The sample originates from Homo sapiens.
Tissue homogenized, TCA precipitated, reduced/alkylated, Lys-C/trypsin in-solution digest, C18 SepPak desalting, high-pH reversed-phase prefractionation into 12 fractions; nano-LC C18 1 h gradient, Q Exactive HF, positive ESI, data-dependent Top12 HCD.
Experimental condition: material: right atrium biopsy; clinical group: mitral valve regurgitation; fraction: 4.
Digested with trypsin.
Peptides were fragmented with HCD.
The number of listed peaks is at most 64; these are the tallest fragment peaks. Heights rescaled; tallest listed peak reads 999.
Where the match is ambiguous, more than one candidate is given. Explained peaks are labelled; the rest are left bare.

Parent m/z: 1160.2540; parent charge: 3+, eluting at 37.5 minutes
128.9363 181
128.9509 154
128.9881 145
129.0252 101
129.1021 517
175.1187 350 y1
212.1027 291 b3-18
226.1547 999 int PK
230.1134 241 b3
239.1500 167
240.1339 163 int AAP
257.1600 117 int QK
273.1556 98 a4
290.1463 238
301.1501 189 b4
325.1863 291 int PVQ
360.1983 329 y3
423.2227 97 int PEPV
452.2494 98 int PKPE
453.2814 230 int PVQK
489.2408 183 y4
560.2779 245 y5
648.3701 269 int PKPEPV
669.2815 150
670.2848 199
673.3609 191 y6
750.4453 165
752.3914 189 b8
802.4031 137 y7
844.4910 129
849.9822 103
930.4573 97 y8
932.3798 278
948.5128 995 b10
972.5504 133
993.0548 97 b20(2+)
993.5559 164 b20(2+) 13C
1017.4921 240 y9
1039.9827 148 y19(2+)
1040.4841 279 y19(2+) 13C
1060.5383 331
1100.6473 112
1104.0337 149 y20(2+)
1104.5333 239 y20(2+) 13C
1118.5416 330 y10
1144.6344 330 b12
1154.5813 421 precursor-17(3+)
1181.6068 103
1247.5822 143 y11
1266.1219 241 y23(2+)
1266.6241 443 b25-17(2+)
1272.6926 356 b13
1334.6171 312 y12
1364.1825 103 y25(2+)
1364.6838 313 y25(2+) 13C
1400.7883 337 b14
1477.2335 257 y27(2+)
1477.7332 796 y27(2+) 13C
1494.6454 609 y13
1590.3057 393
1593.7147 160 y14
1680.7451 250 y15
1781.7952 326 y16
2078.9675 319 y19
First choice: ASAAPKPEPVPVQKPTVTSVC[Carbamidomethyl]SETSQELAEGQR (confident)
Formula: C147H244N42O53S; Monoisotopic mass: 3477.7410 Da; Precursor error: -0.2 ppm; Backbone bonds with an ion: 23 of 32; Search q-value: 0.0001; Order taken from the database: A1-A3, P5-K6, P7-E8, P9-V10, P11-V12, P15-V17, G31-Q32